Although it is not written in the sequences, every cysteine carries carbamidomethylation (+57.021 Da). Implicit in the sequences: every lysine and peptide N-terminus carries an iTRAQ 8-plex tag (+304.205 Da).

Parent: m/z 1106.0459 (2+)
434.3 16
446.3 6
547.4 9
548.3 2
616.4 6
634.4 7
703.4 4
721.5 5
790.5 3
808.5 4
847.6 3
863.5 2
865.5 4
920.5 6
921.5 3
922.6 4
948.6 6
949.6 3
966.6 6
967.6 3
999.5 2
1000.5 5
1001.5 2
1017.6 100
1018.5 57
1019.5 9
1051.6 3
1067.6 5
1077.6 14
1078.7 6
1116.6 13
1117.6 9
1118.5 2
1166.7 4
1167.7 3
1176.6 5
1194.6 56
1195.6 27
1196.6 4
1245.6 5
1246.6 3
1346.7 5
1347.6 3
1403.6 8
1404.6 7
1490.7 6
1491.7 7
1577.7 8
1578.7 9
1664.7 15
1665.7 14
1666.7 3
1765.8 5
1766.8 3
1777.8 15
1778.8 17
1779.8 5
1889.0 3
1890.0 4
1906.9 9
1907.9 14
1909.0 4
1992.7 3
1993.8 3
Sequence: ELSSSGTEVPGCQEGLTR, 0.99
Cleavages seen: 12 of 17
Measured neutral mass: 2210.077 Da
Residues the ladder does not order: C12-E14, G15-R18
Explained peaks: 434.3 b1, 446.3 y4, 547.4 b2, 548.3 b2 13C, 616.4 b3-18, 634.4 b3, 721.5 b4, 790.5 b5-18, 808.5 b5, 847.6 b6-18, 863.5 y7, 865.5 b6, 920.5 y8, 921.5 y8 13C, 948.6 b7-18, 949.6 b7-18 13C, 966.6 b7, 967.6 b7 13C, 999.5 y9-18, 1000.5 y9-17, 1001.5 y9-17 13C, 1017.6 y9, 1018.5 y9 13C, 1067.6 a8, 1077.6 b8-18, 1078.7 b8-18 13C, 1116.6 y10, 1117.6 y10 13C, 1166.7 a9, 1176.6 b9-18, 1194.6 b9, 1195.6 b9 13C, 1245.6 y11, 1246.6 y11 13C, 1346.7 y12, 1347.6 y12 13C, 1403.6 y13, 1404.6 y13 13C, 1577.7 y15, 1578.7 y15 13C, 1664.7 y16, 1665.7 y16 13C, 1765.8 b14, 1766.8 b14 13C, 1777.8 y17, 1778.8 y17 13C, 1907.9 a16

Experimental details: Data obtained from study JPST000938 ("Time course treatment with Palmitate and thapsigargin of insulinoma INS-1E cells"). The biological source of the sample is Rattus rattus. Experimental condition: material: INS-1E insulinoma cells; strain: INS-1E. Protease: trypsin. Fragmentation was carried out by CID, with LTQ Orbitrap Velos as the instrument. Low-resolution MS/MS; allow 0.5 m/z on fragment masses.